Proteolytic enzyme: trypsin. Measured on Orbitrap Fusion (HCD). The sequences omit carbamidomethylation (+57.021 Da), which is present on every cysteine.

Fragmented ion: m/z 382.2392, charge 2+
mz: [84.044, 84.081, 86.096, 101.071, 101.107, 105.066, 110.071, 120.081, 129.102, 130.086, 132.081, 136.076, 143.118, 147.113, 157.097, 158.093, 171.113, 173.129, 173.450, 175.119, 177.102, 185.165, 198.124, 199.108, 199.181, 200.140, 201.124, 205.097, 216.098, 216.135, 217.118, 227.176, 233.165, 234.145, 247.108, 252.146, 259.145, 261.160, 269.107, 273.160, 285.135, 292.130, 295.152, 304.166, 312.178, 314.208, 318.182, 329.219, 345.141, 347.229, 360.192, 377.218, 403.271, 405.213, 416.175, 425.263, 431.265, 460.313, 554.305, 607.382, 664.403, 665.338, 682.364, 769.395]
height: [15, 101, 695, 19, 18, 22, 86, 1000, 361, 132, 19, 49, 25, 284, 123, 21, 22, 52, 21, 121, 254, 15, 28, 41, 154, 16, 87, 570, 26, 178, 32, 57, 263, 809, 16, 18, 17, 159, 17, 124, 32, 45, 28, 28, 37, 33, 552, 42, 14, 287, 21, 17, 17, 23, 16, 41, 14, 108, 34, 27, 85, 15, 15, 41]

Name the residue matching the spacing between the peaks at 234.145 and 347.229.
The residue mass of leucine or isoleucine (L/I) is 113.084, which matches the gap of 113.084.

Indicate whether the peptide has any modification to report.
Modifications to report: none.

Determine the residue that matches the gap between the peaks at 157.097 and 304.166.
A residue mass of 147.068, that of phenylalanine (F), matches the observed gap of 147.069.

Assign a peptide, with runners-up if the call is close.
VGFLISK
Reliability: near certain, 99%

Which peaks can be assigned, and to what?
y1 = 147.113, y2 = 234.145, y3 = 347.229, y4 = 460.313, y5 = 607.382, y6 = 664.403, b2 = 157.097, b3 = 304.166, y1-NH3 = 130.086, y2-H2O = 216.135, y2-NH3 = 217.118, y3-H2O = 329.219, a2 = 129.102, internal IS-CO = 173.129, internal GF-CO = 177.102, internal LI-CO = 199.181, internal IS = 201.124, internal GF = 205.097, internal LI = 227.176, internal FL-CO = 233.165, internal FL = 261.160, internal LIS = 314.208, internal GFL = 318.182, internal GFLI = 431.265, immonium K-NH3 = 84.081, immonium L/I = 86.096, immonium K = 101.107, immonium F = 120.081

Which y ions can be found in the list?
y1, y2, y3, y4, y5 and y6.